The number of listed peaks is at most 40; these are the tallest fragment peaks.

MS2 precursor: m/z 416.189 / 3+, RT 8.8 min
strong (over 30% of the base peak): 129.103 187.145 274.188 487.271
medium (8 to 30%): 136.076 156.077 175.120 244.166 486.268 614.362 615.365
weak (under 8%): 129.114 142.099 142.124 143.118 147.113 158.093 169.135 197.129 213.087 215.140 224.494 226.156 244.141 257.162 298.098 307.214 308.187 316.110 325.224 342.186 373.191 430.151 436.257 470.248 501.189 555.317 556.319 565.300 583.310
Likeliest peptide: KPVEEYANC[Carbamidomethyl]H (prob. 0.99)
PTMs: carbamidomethylation on C9
Chemical formula: C53H79N15O18S
Calculated mass: 1245.5448 Da
Bond coverage: 7 of 9
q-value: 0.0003
Taxon: Homo sapiens
Peptide ends: one end was not made by the enzyme
Order taken from the database: K1-P2
Fragment matches:
imm(Y) 136.076
y1 156.077
b2 226.156
y2-H2O 298.098
b3-H2O 307.214
y2 316.110
b3 325.224
y3 430.151
b4-H2O 436.257
y4 501.189
a5 555.317
b5-H2O 565.300
b5 583.310

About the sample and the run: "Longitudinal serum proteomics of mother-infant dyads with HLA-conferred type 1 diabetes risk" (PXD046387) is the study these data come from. The sample was obtained from Homo sapiens. Conditions of this sample: material: serum; clinical group: HLA-conferred type 1 diabetes risk. The proteins underwent trypsin digestion. Measured on Q Exactive HF (HCD).